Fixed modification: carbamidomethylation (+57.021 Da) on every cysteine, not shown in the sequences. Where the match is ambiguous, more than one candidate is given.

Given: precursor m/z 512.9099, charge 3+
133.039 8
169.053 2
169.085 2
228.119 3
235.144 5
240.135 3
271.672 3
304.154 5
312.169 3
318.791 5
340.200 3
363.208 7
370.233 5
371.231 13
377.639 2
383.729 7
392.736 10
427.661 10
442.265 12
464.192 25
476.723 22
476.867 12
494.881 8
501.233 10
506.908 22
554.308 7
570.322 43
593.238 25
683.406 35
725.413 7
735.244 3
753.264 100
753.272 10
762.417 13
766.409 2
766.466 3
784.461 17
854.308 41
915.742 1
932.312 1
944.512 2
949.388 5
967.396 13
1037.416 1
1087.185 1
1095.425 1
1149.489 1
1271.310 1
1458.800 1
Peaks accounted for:
464.192 y3
593.238 y4
753.264 y5
854.308 y6
427.661 y6++
967.396 y7
371.231 b3
442.265 b4
570.322 b5
683.406 b6
784.461 b7
392.736 b7++
735.244 y5-H2O
949.388 y7-H2O
1149.489 y9-NH3
240.135 b2-H2O
383.729 b7-H2O++
506.908 prec-H2O+++
Potential peptides:
* KEIAQLTCECER 0.99
PTMs: only the fixed ones
Molecular formula: C61H105N19O23S2
Theoretical neutral mass: 1535.7072 Da
Explained intensity: 71%
Backbone bonds with an ion: 7 of 11
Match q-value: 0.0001
Protein: Galactokinase (CEY00_Acc27108, A0A2R6PJR8)
Location: 192-203
Species: Actinidia chinensis
Precursor neutral mass: 1535.708 Da

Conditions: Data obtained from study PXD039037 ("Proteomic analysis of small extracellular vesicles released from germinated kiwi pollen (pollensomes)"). Sample source (organism): Actinidia chinensis. Sample conditions: material: extracellular vesicles from pollen; treatment: germinated pollen; medium: germination medium (10% sucrose, boric acid, calcium nitrate). Proteins were proteolysed with trypsin. The experiment used TripleTOF 6600 as its mass spectrometer.